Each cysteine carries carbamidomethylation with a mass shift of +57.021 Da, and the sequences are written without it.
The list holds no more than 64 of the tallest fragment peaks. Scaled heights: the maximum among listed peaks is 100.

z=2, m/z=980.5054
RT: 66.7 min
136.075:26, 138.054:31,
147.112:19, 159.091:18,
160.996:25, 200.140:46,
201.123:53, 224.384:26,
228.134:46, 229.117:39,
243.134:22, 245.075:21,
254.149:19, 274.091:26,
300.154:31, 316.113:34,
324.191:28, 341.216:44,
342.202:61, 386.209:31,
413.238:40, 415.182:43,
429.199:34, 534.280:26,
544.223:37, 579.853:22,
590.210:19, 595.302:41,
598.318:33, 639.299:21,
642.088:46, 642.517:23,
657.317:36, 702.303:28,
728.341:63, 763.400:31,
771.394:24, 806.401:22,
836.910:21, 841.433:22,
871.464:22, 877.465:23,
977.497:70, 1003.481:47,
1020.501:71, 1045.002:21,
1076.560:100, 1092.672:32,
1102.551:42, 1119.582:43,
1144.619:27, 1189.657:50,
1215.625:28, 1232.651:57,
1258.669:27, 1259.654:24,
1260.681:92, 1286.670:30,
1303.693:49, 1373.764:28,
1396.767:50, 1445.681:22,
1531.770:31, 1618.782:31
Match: DLADELALVDVMEDK(carb)LK
Posterior probability: 0.85
Mods: carbamylation on K15
Monoisotopic mass: 1958.9871 Da
Mass error: +4.7 ppm
Matched intensity: 36%
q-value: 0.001
Measured neutral mass: 1958.996 Da
Stretches of unproven order: D1-L2, D10-V11, M12-L16
Matched peaks:
y8: 1020.501
b7: 728.341
y10: 1232.651
a2: 201.123
y11: 1303.693
y8-NH3: 1003.481
b4: 415.182
y9: 1119.582
y9-NH3: 1102.551
b2: 229.117
b5: 544.223
b6: 657.317
internal LADE: 429.199
internal ADE: 316.113
b3: 300.154
y11-NH3: 1286.670
y10-NH3: 1215.625
y6: 806.401
b8: 841.433
b6-H2O: 639.299
y1: 147.112

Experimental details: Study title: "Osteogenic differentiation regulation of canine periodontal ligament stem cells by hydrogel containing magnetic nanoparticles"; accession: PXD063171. The sample was sourced from Canis lupus lupus. Conditions of this sample: material: periodontal ligament stem cells. Cleavage enzyme: trypsin. Measured on Q Exactive.